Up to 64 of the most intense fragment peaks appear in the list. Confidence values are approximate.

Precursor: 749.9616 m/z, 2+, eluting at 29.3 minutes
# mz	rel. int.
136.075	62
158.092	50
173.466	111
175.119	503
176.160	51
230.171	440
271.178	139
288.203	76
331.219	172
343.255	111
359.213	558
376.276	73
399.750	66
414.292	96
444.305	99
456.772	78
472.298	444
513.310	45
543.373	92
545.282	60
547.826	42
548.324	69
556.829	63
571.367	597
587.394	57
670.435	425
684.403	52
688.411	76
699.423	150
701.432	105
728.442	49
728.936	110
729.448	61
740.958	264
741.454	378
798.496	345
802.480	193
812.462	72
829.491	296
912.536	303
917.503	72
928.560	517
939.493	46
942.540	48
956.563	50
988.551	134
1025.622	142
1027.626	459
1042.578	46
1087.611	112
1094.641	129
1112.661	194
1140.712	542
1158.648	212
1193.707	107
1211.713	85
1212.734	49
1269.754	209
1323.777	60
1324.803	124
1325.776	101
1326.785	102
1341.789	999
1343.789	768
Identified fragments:
- 175.119: y(1)
- 288.203: y(2)
- 587.394: y(5)
- 701.432: y(6)
- 829.491: y(7)
- 928.560: y(8)
- 1027.626: y(9)
- 1140.712: y(10)
- 359.213: b(1)
- 472.298: b(2)
- 571.367: b(3)
- 670.435: b(4)
- 798.496: b(5)
- 912.536: b(6)
- 1025.622: b(7)
- 1112.661: b(8)
- 1211.713: b(9)
- 1324.803: b(10)
- 158.092: y(1)-NH3
- 271.178: y(2)-NH3
- 684.403: y(6)-NH3
- 812.462: y(7)-NH3
- 1094.641: b(8)-H2O
- 1193.707: b(9)-H2O
- 331.219: a(1)
- 444.305: a(2)
- 543.373: a(3)
- 740.958: precursor-H2O++
- 741.454: precursor-NH3++
- 230.171: cleaved tag
Likeliest peptide: [TMT6plex]-ELVVQNLSVLR
Estimated probability: 0.99
Formula: C64[13C]4H120N17[15N]O19 | Monoisotopic mass: 1497.9082 Da | Error: +0.3 ppm | Bonds covered: 10 of 10 | Species: Chlamydomonas reinhardtii | Residues whose order the peaks leave open: none

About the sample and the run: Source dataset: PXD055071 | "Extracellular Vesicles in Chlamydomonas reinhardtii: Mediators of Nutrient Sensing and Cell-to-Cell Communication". The sample derives from Chlamydomonas reinhardtii. Digestion of the proteins employed trypsin. Acquired on Orbitrap Fusion with HCD.